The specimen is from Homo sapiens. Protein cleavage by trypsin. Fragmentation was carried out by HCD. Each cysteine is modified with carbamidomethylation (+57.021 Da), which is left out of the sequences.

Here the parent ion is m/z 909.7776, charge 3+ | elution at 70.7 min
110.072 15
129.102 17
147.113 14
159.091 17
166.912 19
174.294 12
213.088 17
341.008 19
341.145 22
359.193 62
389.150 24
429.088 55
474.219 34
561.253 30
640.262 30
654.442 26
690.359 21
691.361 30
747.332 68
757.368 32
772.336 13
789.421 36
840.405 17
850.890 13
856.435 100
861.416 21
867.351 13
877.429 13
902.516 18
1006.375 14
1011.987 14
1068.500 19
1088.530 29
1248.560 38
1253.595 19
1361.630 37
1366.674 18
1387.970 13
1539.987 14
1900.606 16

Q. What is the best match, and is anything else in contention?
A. [Carbamyl]-IMRPTDVPDQGLLCDLLWSDPDK (very high, 99%)

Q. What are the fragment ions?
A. 856.435 [b7], 747.332 [y6], 359.193 [y3], 1248.560 [y10], 1361.630 [y11], 474.219 [y4], 757.368 [b6], 561.253 [y5], 1088.530 [y9], 389.150 [int. LCD], 341.145 [int. PDQ], 1253.595 [b11], 1366.674 [b12], 159.091 [imm W], 213.088 [int. PD], 129.102 [a1], 147.113 [y1]

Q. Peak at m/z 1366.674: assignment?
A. The peak at m/z 1366.674 is b12: the first 12 residues (IMRPTDVPDQGL), charge 1+.

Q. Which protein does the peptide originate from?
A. Serine/threonine-protein phosphatase PP1-alpha catalytic subunit (PPP1CA, P62136), residues 189 to 211 (not unique: other genes encoding it, 1).